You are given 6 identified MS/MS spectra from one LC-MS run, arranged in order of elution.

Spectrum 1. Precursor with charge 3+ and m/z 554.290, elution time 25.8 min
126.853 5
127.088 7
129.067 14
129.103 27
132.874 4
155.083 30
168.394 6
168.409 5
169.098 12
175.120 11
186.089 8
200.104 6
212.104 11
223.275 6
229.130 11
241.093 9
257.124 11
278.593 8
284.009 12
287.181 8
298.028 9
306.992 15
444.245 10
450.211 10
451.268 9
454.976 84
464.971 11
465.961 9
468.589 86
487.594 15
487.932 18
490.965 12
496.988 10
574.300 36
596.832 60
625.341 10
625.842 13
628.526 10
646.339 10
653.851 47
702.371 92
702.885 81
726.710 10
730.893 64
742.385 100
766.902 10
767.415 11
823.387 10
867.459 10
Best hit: AGAGPGGPPQKPAPSSQR via the M+1 peak (high, 90%)
PTMs: none; Formula: C70H114N24O23; Order taken from the database: A1-G2, P8-K11, P12-A13, P14-Q17
Peaks accounted for:
- 127.088: int GP-CO
- 129.067: b2+
- 155.083: int GP
- 169.098: int PA
- 175.120: y1+
- 186.089: int GAG
- 200.104: b3+
- 212.104: int GPG
- 229.130: a4+
- 257.124: b4+
- 450.211: b7-H2O+
- 451.268: int PPQK
- 487.594: y15+++
- 487.932: y15+++ isotope
- 574.300: y5+
- 596.832: y11++
- 625.341: y12++
- 625.842: y12++ isotope
- 653.851: y13++
- 702.371: y14++
- 730.893: y15++
- 742.385: y7+

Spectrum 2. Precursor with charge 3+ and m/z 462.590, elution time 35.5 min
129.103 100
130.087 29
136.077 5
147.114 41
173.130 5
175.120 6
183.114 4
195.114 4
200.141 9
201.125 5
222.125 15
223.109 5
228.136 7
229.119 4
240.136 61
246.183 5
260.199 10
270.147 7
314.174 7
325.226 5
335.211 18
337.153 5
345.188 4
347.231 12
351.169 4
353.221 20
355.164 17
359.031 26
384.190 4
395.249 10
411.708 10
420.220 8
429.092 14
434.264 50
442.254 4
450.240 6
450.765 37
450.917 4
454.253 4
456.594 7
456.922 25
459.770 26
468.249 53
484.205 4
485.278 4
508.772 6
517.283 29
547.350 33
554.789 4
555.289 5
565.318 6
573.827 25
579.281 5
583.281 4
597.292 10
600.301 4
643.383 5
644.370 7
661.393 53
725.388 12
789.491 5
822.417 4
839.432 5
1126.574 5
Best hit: [Gln->pyro-Glu]-QKIDEKNLSSIK (high, 90%)
PTMs: cyclisation to pyroglutamate on the N-terminus; Formula: C60H104N16O21; Order taken from the database: Q1-K2
Peaks accounted for:
- 129.103: y1-H2O+
- 130.087: y1-NH3+
- 147.114: y1+
- 173.130: int LS-CO
- 183.114: int LS-H2O
- 200.141: int NL-CO
- 201.125: int LS
- 222.125: b2-H2O+
- 223.109: b2-NH3+
- 228.136: int NL
- 229.119: int ID
- 240.136: b2+
- 260.199: y2+
- 325.226: a3+
- 335.211: b3-H2O+
- 347.231: y3+
- 353.221: b3+
- 395.249: y7++
- 411.708: b7-NH3++
- 420.220: b7++
- 434.264: y4+
- 450.240: b4-H2O+
- 450.765: y8-H2O++
- 456.594: prec-H2O+++
- 456.922: prec-NH3+++
- 459.770: y8++
- 468.249: b4+
- 485.278: int EKNL
- 508.772: y9-NH3++
- 517.283: y9++
- 547.350: y5+
- 554.789: b10-H2O++
- 555.289: b10-H2O++ isotope
- 565.318: y10-NH3++
- 573.827: y10++
- 579.281: b5-H2O+
- 597.292: b5+
- 643.383: y6-H2O+
- 644.370: y6-NH3+
- 661.393: y6+
- 725.388: b6+
- 789.491: y7+
- 839.432: b7+
- 1126.574: b10+

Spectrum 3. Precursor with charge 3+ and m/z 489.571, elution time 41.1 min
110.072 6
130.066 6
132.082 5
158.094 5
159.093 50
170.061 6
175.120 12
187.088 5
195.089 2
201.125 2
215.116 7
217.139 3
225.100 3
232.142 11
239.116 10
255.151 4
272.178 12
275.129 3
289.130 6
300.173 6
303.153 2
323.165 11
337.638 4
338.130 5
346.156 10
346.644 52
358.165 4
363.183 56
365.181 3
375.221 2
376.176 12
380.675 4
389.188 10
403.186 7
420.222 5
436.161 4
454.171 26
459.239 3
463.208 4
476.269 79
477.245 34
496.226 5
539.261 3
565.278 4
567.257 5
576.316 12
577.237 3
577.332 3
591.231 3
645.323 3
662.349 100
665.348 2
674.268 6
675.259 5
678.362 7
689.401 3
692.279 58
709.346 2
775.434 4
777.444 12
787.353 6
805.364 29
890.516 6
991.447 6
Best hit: THHSNDIWIMGR (very high, 99%)
PTMs: none; Formula: C63H95N21O18S; Order taken from the database: T1-H2
Peaks accounted for:
- 110.072: H immonium
- 158.094: y1-NH3+
- 159.093: W immonium
- 175.120: y1+
- 215.116: y2-NH3+
- 225.100: int HS
- 232.142: y2+
- 239.116: b2+
- 272.178: int IW-CO
- 275.129: int HH
- 289.130: b5++
- 300.173: int IW
- 323.165: y5-NH3++
- 337.638: b6-H2O++
- 338.130: b6-NH3++
- 346.156: y3-NH3+
- 346.644: b6++
- 358.165: b3-H2O+
- 363.183: y3+
- 376.176: b3+
- 403.186: b7++
- 454.171: int HSND
- 459.239: y4-NH3+
- 463.208: b4+
- 476.269: y4+
- 496.226: b8++
- 645.323: y5-NH3+
- 662.349: y5+
- 674.268: b6-H2O+
- 675.259: b6-NH3+
- 692.279: b6+
- 775.434: y6+
- 787.353: b7-H2O+
- 805.364: b7+
- 991.447: b8+

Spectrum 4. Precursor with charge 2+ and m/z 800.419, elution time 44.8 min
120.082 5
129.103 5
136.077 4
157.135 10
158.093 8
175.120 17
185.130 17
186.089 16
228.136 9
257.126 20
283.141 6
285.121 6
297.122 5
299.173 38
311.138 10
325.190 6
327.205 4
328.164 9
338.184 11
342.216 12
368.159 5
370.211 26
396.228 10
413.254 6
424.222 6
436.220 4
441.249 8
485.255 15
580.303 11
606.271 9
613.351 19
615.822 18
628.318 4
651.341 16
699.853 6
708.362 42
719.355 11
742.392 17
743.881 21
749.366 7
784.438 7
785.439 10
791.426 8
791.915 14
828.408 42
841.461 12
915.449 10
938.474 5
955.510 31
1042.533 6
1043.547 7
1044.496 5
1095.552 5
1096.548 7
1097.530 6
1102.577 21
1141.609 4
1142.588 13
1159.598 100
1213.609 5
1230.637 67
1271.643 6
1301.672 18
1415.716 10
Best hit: LANAAGFNVEKFYR (very high, 99%)
PTMs: none; Formula: C74H110N20O20; Order taken from the database: none
Peaks accounted for:
- 120.082: F immonium
- 136.077: Y immonium
- 157.135: a2+
- 158.093: y1-NH3+
- 175.120: y1+
- 185.130: b2+
- 186.089: int AN
- 257.126: int ANA
- 299.173: b3+
- 328.164: int ANAA
- 338.184: y2+
- 342.216: a4+
- 370.211: b4+
- 413.254: a5+
- 424.222: b5-NH3+
- 441.249: b5+
- 485.255: y3+
- 580.303: y9++
- 613.351: y4+
- 615.822: y10++
- 628.318: b7-NH3+
- 651.341: y11++
- 699.853: y12-NH3++
- 708.362: y12++
- 742.392: y5+
- 743.881: y13++
- 791.426: prec-H2O++
- 791.915: prec-NH3++
- 841.461: y6+
- 938.474: y7-NH3+
- 955.510: y7+
- 1102.577: y8+
- 1159.598: y9+
- 1213.609: y10-NH3+
- 1230.637: y10+
- 1301.672: y11+
- 1415.716: y12+

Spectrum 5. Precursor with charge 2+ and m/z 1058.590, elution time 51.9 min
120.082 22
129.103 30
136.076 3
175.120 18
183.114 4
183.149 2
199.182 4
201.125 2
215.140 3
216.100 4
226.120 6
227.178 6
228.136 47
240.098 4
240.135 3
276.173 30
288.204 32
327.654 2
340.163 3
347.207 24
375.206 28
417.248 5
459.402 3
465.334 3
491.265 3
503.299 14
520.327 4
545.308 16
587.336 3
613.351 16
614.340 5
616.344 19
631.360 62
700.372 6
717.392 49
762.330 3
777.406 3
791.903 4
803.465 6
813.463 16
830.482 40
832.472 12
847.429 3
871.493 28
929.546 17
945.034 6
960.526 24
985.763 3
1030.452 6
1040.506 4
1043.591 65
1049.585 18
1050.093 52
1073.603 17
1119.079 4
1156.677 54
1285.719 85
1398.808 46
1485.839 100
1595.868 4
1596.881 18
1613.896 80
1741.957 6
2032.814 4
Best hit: GGLFKQSIEINVITAQELR (very high, 99%)
PTMs: none; Formula: C94H158N26O29; Order taken from the database: G1-L3
Peaks accounted for:
- 120.082: F immonium
- 175.120: y1+
- 183.114: int SI-H2O
- 201.125: int SI
- 215.140: int IT
- 216.100: int QS
- 228.136: b3+
- 276.173: int FK
- 288.204: y2+
- 347.207: a4+
- 375.206: b4+
- 417.248: y3+
- 491.265: int FKQS
- 503.299: b5+
- 545.308: y4+
- 613.351: b6-H2O+
- 616.344: y5+
- 631.360: b6+
- 717.392: y6+
- 813.463: b8-H2O+
- 830.482: y7+
- 871.493: y15++
- 929.546: y8+
- 945.034: y16++
- 960.526: b9+
- 1043.591: y9+
- 1049.585: prec-H2O++
- 1050.093: prec-NH3++
- 1073.603: b10+
- 1156.677: y10+
- 1285.719: y11+
- 1398.808: y12+
- 1485.839: y13+
- 1596.881: y14-NH3+
- 1613.896: y14+

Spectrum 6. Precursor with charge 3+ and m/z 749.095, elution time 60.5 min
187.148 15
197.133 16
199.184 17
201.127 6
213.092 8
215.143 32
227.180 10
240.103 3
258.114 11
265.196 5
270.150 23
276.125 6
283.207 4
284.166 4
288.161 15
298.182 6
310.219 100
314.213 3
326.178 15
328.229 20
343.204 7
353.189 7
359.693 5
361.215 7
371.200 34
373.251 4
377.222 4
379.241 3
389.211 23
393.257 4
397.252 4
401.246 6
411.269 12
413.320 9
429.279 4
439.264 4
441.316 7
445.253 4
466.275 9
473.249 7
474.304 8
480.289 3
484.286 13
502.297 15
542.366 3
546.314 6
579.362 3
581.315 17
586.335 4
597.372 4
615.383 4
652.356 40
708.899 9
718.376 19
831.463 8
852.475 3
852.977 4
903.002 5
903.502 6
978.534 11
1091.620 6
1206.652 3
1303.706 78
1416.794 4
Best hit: LTIITSSLIPDIFIHGFTTR (very high, 99%)
PTMs: none; Formula: C105H169N25O29; Order taken from the database: L1-T2, S6-L8, G16-F17, T18-R20
Peaks accounted for:
- 187.148: a2+
- 197.133: b2-H2O+
- 215.143: b2+
- 258.114: int TSS-H2O
- 270.150: int SSL-H2O
- 276.125: int TSS
- 288.161: int SSL
- 310.219: b3-H2O+
- 314.213: int SLI
- 326.178: int IPD
- 328.229: b3+
- 359.693: y6++
- 377.222: y3+
- 389.211: int ITSS
- 401.246: int SSLI
- 411.269: int SLIP
- 413.320: a4+
- 429.279: int TIIT
- 439.264: int LIPD
- 441.316: b4+
- 473.249: int PDIF
- 542.366: b5+
- 546.314: y9++
- 581.315: y5+
- 586.335: int PDIFI
- 652.356: y11++
- 708.899: y12++
- 718.376: y6+
- 831.463: y7+
- 852.475: y15++
- 852.977: y15++ isotope
- 903.002: y16++
- 903.502: y16++ isotope
- 978.534: y8+
- 1091.620: y9+
- 1206.652: y10+
- 1303.706: y11+
- 1416.794: y12+

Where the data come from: Sample source (organism): Homo sapiens. The proteins underwent trypsin digestion. Note that fragmentation was by HCD.